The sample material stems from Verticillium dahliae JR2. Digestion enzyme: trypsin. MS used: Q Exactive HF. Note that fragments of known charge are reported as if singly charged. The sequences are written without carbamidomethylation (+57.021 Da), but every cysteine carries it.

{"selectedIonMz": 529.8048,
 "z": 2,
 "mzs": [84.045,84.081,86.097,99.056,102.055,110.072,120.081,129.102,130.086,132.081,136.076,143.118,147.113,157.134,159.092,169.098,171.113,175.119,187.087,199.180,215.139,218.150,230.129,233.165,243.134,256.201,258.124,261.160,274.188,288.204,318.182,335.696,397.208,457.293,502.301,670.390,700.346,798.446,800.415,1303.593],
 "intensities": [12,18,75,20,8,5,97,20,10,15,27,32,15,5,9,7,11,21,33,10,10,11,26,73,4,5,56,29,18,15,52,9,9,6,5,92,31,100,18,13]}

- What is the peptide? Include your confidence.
  FLGAPAVEVR [very high, 99%]

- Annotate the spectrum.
  - 175.119: y1
- 274.188: y2
- 502.301: y4
- 670.390: y6
- 335.696: y6(2+)
- 798.446: y8
- 261.160: b2
- 318.182: b3
- 233.165: a2
- 143.118: int LG-CO
- 169.098: int AP
- 171.113: int LG
- 397.208: int PAVE
- 84.045: E-H2O immonium
- 86.097: L/I immonium
- 102.055: E immonium
- 120.081: F immonium

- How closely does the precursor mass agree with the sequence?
  Theory gives m/z 529.8033; the error is then +2.8 ppm.

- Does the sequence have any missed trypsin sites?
  The peptide contains none.

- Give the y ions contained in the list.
  y1, y2, y4, y6 and y8.

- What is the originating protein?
  TRUD domain-containing protein (BJF96_g8940, A0A2J8CZ62), residues 660 to 669.